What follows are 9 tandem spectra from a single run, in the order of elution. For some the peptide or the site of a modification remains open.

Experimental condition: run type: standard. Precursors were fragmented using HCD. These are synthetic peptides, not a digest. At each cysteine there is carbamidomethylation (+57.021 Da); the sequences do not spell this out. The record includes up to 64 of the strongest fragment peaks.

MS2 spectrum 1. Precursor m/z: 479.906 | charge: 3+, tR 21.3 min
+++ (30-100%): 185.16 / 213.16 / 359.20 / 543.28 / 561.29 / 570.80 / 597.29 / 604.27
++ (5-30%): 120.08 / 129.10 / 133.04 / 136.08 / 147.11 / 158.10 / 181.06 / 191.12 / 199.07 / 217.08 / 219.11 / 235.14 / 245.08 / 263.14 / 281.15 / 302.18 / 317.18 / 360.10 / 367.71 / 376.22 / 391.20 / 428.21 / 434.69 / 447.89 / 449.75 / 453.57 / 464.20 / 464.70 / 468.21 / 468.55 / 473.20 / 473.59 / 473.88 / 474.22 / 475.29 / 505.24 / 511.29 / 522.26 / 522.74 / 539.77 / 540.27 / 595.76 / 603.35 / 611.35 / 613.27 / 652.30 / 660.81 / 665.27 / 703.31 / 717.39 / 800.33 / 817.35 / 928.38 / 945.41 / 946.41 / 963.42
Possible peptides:
#1 VIYVQNCPETSK [0.99]
Elemental formula: C62H100N16O21S; Matched intensity: 53%
Labelled peaks: 543.28: y5-H2O | 185.16: a2 | 604.27: y10-H2O^2 | 561.29: y5 | 213.16: b2 | 376.22: b3 | 613.27: y10^2 | 235.14: internal-YV-CO | 133.04: Imm-C(cam) | 603.35: b5 | 475.29: b4 | 473.20: y8-H2O^2 | 263.14: internal-YV | 281.15: y5^2 | 147.11: y1 | 703.31: y6-H2O | 136.08: Imm-Y | 717.39: b6 | 946.41: y8-NH3 | 317.18: y3-H2O | 817.35: y7-H2O | 945.41: y8-H2O | 963.42: y8 | 129.10: y1-H2O | 660.81: y11-H2O^2 | 391.20: internal-YVQ | 505.24: internal-YVQN | 522.74: y9-H2O^2

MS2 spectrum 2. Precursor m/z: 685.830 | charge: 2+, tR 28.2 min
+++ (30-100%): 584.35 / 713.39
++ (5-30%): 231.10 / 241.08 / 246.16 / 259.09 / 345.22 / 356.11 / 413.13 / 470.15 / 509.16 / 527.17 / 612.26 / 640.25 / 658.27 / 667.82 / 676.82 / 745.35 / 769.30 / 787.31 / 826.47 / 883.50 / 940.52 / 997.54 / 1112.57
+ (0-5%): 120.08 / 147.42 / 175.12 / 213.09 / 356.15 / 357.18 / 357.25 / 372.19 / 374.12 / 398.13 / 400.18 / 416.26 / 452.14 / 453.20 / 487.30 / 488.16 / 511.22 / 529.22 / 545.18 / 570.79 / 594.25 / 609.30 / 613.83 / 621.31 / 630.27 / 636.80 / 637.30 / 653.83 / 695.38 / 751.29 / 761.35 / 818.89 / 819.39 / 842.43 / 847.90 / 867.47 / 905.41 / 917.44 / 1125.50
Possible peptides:
#1 EEDGGGLEPAAVAR [0.99]
Elemental formula: C56H91N17O23; Matched intensity: 79%
Labelled peaks: 584.35: y6 | 713.39: y7 | 527.17: b6-H2O | 883.50: y9 | 1112.57: y12 | 640.25: b7-H2O | 826.47: y8 | 997.54: y11 | 246.16: y2 | 676.82: parent-H2O^2 | 940.52: y10 | 470.15: b5-H2O | 769.30: b8-H2O | 658.27: b7 | 241.08: b2-H2O | 259.09: b2 | 787.31: b8 | 345.22: y3 | 231.10: a2 | 356.11: b3-H2O | 413.13: b4-H2O | 175.12: y1 | 545.18: b6 | 487.30: y5 | 416.26: y4 | 488.16: b5 | 1125.50: b12 | 695.38: y7-H2O | 357.18: internal-GGLE | 374.12: b3 | 630.27: a7 | 621.31: y13^2

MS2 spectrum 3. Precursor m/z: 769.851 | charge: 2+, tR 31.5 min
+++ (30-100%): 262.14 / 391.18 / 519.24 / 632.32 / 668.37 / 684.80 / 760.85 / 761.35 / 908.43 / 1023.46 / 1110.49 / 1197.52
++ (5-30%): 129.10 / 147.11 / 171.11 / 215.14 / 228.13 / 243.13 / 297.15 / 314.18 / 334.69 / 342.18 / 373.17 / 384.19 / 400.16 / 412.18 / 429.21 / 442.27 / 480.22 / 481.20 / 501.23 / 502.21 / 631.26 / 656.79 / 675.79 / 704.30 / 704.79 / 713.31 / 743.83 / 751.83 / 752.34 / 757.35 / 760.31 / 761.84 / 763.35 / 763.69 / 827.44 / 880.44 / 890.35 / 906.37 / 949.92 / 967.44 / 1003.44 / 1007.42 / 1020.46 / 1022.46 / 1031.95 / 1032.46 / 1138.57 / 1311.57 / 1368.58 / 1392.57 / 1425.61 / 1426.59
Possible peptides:
#1 LGGNSSDFEIQEDK [0.99]
Elemental formula: C64H99N17O27; Matched intensity: 72%
Labelled peaks: 1110.49: y9 | 761.35: parent-H2O^2 13C | 1023.46: y8 | 1197.52: y10 | 519.24: y4 | 760.85: parent-H2O^2 | 908.43: y7 | 391.18: y3 | 684.80: y12^2 | 632.32: y5 | 262.14: y2 | 215.14: internal-EI-CO | 342.18: b4 | 1425.61: y13 | 713.31: y13^2 | 1020.46: b10 | 631.26: b7 | 243.13: internal-EI | 171.11: b2 | 501.23: y4-H2O | 373.17: y3-H2O | 147.11: y1 | 704.79: y13-NH3^2 | 1003.44: b10-NH3 | 228.13: b3 | 1368.58: y12 | 675.79: y12-H2O^2 | 502.21: y4-NH3 | 129.10: y1-H2O | 890.35: b9-NH3 | 1311.57: y11 | 429.21: b5 | 412.18: b5-NH3 | 1392.57: b13 | 704.30: y13-H2O^2 | 314.18: a4

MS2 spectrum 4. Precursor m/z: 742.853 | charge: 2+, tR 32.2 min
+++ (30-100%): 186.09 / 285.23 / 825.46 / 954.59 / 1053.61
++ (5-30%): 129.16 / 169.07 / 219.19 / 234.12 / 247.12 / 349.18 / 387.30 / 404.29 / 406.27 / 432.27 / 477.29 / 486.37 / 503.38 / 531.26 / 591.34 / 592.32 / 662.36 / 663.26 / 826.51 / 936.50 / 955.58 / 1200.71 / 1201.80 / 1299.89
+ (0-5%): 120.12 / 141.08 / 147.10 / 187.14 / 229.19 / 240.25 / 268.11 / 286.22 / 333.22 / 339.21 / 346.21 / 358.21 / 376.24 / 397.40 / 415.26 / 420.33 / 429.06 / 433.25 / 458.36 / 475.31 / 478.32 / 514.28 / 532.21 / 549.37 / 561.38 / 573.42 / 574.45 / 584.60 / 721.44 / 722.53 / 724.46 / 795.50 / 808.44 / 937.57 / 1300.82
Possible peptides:
#1 GQVFVEYANAGDSK [0.60]
#2 none of these [0.40]
Labelled peaks: 186.09: b2 | 349.18: y3

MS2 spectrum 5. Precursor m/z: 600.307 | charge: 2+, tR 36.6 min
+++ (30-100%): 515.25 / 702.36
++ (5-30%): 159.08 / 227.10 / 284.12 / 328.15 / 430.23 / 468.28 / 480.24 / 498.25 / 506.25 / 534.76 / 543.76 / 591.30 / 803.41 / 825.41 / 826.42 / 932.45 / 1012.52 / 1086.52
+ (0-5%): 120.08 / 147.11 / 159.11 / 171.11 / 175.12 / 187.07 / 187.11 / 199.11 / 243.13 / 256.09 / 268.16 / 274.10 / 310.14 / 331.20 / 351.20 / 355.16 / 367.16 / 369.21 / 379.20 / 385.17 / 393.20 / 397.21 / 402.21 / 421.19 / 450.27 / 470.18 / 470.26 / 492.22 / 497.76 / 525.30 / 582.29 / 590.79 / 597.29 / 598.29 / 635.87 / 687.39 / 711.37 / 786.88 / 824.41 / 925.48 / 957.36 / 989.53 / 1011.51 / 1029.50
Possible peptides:
#1 LGPETPLAMDR [0.99]
Elemental formula: C51H86N14O17S; Matched intensity: 73%
Labelled peaks: 515.25: y9^2 | 702.36: y6 | 803.41: y7 | 543.76: y10^2 | 506.25: y9-H2O^2 | 591.30: parent-H2O^2 | 480.24: b5-H2O | 227.10: internal-PE | 328.15: internal-PET | 498.25: b5 | 534.76: y10-H2O^2 | 1086.52: y10 | 932.45: y8 | 284.12: internal-GPE | 397.21: b4 | 385.17: internal-GPET | 1029.50: y9 | 492.22: y4 | 369.21: a4 | 175.12: y1 | 421.19: y3 | 171.11: b2 | 199.11: internal-TP | 310.14: internal-PET-H2O | 393.20: y7-H2O^2 | 379.20: b4-H2O | 470.26: a5 | 402.21: y7^2 | 268.16: b3

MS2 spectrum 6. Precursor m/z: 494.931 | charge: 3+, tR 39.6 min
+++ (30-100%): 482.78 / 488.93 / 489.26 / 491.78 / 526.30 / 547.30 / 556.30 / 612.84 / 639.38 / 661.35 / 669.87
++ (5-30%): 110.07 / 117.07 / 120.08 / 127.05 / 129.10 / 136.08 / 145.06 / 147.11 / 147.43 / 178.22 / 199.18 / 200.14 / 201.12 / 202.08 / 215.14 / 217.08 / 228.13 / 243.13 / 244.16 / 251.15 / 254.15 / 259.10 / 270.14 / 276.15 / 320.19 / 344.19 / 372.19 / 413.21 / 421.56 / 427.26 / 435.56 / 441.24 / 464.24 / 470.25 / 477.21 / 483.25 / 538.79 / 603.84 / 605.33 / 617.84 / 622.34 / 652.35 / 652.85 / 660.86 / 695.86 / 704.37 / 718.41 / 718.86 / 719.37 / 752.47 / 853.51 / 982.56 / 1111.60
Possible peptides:
#1 GSNLEETLLLHEK [0.99]
Elemental formula: C64H107N17O23; Matched intensity: 77%
Labelled peaks: 669.87: y11^2 | 612.84: y10^2 | 556.30: y9^2 | 547.30: y9-H2O^2 | 489.26: parent-H2O^3 13C | 639.38: y5 | 526.30: y4 | 488.93: parent-H2O^3 | 661.35: y11-NH3^2 | 491.78: y8^2 | 482.78: y8-H2O^2 | 145.06: b2 | 413.21: y3 | 853.51: y7 | 982.56: y8 | 200.14: internal-NL-CO | 117.07: a2 | 752.47: y6 | 228.13: internal-NL | 1111.60: y9 | 259.10: b3 | 344.19: a4 | 427.26: y7^2 | 243.13: internal-LE | 276.15: y2 | 147.11: y1 | 215.14: internal-TL | 320.19: y5^2 | 251.15: internal-LH | 603.84: y10-H2O^2 | 202.08: internal-SN | 110.07: Imm-H | 127.05: b2-H2O | 129.10: y1-H2O | 372.19: b4 | 660.86: y11-H2O^2

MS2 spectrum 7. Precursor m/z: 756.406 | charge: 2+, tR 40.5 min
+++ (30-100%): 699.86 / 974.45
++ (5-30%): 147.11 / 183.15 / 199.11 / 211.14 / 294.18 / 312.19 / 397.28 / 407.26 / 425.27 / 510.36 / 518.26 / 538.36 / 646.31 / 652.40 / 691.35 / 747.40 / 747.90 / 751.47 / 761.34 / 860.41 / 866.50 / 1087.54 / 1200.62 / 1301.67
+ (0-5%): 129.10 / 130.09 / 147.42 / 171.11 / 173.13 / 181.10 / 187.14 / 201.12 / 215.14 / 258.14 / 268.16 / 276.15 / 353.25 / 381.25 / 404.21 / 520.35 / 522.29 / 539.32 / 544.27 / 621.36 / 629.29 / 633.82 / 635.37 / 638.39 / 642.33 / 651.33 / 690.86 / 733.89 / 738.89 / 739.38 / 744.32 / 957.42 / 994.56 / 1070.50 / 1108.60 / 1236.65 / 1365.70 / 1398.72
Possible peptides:
#1 IPTLLNVDQNQEK [0.99]
Elemental formula: C65H110N18O23; Matched intensity: 95%
Labelled peaks: 699.86: y12^2 | 974.45: y8 | 1087.54: y9 | 761.34: y6 | 747.90: parent-NH3^2 | 425.27: b4 | 312.19: b3 | 1301.67: y11 | 538.36: b5 | 747.40: parent-H2O^2 | 860.41: y7 | 1200.62: y10 | 646.31: y5 | 211.14: b2 | 751.47: b7 | 397.28: a4 | 866.50: b8 | 294.18: b3-H2O | 518.26: y4 | 183.15: a2 | 652.40: b6 | 199.11: internal-PT | 147.11: y1 | 510.36: a5 | 407.26: b4-H2O | 691.35: y12-NH3^2 | 642.33: y11-H2O^2 | 1398.72: y12 | 638.39: internal-PTLLNV | 651.33: y11^2 | 276.15: y2 | 690.86: y12-H2O^2 | 404.21: y3 | 1365.70: b12 | 957.42: y8-NH3 | 629.29: y5-NH3 | 635.37: b6-NH3 | 1108.60: b10 | 181.10: internal-PT-H2O | 994.56: b9 | 215.14: internal-TL | 187.14: internal-TL-CO | 129.10: y1-H2O | 520.35: b5-H2O | 1070.50: y9-NH3 | 1236.65: b11 | 744.32: y6-NH3 | 258.14: y2-H2O | 544.27: y9^2 | 539.32: internal-PTLLN | 130.09: y1-NH3 | 171.11: internal-PT-CO

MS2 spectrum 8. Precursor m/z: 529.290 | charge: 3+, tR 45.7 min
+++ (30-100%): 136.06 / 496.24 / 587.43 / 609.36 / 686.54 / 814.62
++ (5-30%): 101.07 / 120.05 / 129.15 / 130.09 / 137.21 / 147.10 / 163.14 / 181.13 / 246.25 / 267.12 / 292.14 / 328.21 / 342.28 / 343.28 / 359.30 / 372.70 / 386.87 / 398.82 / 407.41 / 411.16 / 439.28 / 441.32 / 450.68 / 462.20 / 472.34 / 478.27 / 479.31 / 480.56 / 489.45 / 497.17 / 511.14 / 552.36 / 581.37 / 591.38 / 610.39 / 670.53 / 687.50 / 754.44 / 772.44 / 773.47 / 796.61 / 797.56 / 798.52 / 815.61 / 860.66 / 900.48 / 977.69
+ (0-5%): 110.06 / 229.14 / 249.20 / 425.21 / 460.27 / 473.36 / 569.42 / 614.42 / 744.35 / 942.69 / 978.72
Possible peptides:
#1 EHGTALYQVDLLVK [0.60]
#2 none of these [0.40]
Labelled peaks: 472.34: y4 | 130.09: y1-NH3

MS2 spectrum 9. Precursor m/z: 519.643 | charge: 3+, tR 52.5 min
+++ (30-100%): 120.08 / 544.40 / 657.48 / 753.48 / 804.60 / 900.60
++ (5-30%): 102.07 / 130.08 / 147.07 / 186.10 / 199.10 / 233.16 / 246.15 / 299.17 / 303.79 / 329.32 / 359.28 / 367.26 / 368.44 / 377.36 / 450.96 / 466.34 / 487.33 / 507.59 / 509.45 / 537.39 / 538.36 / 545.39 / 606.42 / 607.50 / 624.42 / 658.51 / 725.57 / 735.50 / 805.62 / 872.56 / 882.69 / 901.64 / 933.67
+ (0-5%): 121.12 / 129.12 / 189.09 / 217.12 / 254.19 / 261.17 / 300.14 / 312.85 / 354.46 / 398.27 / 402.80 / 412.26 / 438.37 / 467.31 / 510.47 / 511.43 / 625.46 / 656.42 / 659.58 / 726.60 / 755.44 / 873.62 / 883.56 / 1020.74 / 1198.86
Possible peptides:
#1 RPLVASEFLGQLVK [0.60]
#2 none of these [0.40]
Labelled peaks: 120.08: Imm-F | 130.08: y1-NH3 | 487.33: y4